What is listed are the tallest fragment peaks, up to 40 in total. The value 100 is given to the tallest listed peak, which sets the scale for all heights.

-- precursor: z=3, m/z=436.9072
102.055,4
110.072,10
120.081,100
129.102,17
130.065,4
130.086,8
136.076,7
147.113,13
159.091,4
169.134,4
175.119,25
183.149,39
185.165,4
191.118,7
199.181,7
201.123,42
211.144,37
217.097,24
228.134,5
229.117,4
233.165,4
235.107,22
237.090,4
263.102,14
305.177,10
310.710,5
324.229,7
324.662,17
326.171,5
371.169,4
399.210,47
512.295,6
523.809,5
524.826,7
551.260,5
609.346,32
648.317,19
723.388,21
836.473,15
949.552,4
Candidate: FDPLINPISHR - 99%
PTMs: none
Monoisotopic mass: 1307.6986 Da
Precursor error: +0.9 ppm
Intensity explained: 72%
Bond coverage: 8 of 10
Protein: Pre-mRNA-processing-splicing factor 8 (PRPF8, Q6P2Q9)
Residues: 352-362
Organism: Homo sapiens
Measured neutral mass: 1307.700 Da
Order not shown by the fragments: F1-D2, S9-H10
Annotated peaks: {"175.119": "y(1)", "399.210": "y(3)", "512.295": "y(4)", "609.346": "y(5)", "305.177": "y(5) 2+", "723.388": "y(6)", "836.473": "y(7)", "949.552": "y(8)", "523.809": "y(9) 2+", "263.102": "b(2)", "235.107": "a(2)", "183.149": "int(PL-CO)", "201.123": "int(IS)", "211.144": "int(PL)", "228.134": "int(IN)", "324.229": "int(PLI)", "326.171": "int(DPL)", "110.072": "imm(H)", "120.081": "imm(F)"}

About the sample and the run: organism=Homo sapiens. Sample details: strain: primary erythroid progenitor (CFU-E) cells; material: whole cell lysate; clinical group: healthy donor; treatment: unstimulated, growth factor deprived; method: label-free LC-MS/MS, Q Exactive. Fragmentation type: HCD.